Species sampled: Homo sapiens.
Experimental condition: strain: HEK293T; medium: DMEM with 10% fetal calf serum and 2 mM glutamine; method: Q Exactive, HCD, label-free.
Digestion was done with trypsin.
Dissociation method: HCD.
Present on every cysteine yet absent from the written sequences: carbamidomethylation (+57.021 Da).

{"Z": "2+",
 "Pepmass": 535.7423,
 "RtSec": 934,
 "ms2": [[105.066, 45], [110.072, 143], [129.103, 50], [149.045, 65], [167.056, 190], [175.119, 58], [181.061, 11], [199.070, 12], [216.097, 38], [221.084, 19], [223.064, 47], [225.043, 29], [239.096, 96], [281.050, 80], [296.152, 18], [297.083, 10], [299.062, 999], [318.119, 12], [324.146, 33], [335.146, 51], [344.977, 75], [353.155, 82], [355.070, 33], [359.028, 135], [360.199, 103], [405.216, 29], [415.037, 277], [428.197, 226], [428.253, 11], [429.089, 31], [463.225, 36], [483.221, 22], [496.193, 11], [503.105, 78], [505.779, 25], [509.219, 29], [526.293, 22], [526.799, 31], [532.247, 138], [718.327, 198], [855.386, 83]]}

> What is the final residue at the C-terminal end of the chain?
R (arginine).

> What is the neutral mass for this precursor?
1069.470 Da; that is (m/z − 1.00728) times 2.

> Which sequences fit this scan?
1) SQHWGDGQR: 99%

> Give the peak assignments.
175.119: y1
360.199: y3
532.247: y5
718.327: y6
855.386: y7
428.197: y7 2+
216.097: b2
353.155: b3
483.221: y8-H2O 2+
199.070: b2-NH3
335.146: b3-H2O
496.193: int HWGD
110.072: H immonium

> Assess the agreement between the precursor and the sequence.
m/z (calc) = 535.7418; error = +1.0 ppm.

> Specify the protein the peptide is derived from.
Trinucleotide repeat-containing gene 6C protein (TNRC6C, Q9HCJ0), residues 789 to 797.

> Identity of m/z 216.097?
At m/z 216.097: b2, corresponding to the first 2 residues (SQ), charge 1+.